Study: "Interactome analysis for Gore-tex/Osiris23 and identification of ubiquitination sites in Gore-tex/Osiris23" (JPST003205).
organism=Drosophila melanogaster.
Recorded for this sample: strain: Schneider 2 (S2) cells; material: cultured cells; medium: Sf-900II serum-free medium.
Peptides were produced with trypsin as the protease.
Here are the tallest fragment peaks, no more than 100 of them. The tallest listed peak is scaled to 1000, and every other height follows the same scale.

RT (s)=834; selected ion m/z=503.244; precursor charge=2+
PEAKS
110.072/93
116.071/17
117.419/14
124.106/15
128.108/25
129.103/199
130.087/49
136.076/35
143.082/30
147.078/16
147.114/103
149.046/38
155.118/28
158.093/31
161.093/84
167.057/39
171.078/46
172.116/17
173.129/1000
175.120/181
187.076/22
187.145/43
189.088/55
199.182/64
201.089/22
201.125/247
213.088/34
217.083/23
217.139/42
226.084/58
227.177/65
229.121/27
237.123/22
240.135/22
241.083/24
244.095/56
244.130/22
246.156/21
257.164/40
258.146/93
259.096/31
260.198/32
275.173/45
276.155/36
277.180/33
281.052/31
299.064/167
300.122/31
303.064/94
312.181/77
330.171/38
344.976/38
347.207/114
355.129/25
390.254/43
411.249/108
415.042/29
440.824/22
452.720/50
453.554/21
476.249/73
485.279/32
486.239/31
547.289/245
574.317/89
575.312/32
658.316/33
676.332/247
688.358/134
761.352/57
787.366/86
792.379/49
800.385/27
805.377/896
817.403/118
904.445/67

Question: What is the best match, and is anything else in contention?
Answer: {"TVEEAETAR": "99%"}

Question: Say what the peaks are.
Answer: {"y1-NH3": 158.09, "a2": 173.13, "y1": 175.12, "internal-EA": 201.09, "b2": 201.13, "internal-VE": 229.12, "internal-EE-H2O": 241.08, "y2": 246.16, "internal-EE": 259.10, "b3": 330.17, "y3": 347.21, "y8++": 452.72, "y4": 476.25, "y5": 547.29, "y6-H2O": 658.32, "y6": 676.33, "y7-H2O": 787.37, "y7": 805.38, "y8": 904.45}

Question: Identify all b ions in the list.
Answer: b2 and b3.

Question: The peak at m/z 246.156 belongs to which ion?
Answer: m/z 246.156 is assigned as y2, that is, the last 2 residues (AR), charge 1+.

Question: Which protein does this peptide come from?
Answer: Without children, isoform B (woc, A8JRE3), residues 627 to 635.